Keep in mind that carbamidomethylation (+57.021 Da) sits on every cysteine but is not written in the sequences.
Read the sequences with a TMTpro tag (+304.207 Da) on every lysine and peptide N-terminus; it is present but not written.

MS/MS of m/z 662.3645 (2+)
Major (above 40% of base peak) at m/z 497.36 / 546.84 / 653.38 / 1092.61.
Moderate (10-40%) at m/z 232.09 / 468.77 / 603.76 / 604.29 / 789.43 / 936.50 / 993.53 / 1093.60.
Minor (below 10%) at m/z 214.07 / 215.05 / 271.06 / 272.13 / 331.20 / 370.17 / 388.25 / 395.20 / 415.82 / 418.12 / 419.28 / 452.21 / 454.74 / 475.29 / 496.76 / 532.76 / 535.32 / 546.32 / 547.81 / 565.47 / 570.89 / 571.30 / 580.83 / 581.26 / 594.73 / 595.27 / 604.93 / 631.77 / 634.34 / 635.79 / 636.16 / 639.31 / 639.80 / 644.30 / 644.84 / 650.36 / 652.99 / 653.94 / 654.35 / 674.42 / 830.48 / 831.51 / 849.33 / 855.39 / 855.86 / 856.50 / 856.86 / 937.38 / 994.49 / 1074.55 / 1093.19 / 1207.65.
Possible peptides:
1) GIAQDFGVNV (prob. 99%)
Elemental formula: C53[13C]7H95N13[15N]2O18 | Calculated monoisotopic mass: 1322.7155 Da | Bond coverage: 7 of 9 | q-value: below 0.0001 | Observed mass: 1322.714 Da | Order taken from the database: G1-I2, N9-V10
Labelled peaks: [(214.07, "y2-H2O"), (215.05, "y2-NH3"), (232.09, "y2"), (331.20, "y3"), (370.17, "y4-H2O"), (388.25, "y4"), (475.29, "b2"), (535.32, "y5"), (546.32, "b3"), (650.36, "y6"), (653.38, "p-H2O++"), (674.42, "b4"), (789.43, "b5"), (849.33, "y8"), (936.50, "b6"), (937.38, "b6 iso1"), (993.53, "b7"), (994.49, "b7 iso1"), (1074.55, "b8-H2O"), (1092.61, "b8")]

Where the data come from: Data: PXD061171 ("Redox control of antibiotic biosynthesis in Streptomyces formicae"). Derived from Streptomyces formicae. Sample details: material: whole-cell biomass; medium: SFM agar; time: 5 days growth. The peptides result from digestion with trypsin. Setup: Orbitrap Eclipse, CID. Fragment m/z values are accurate only to about 0.5.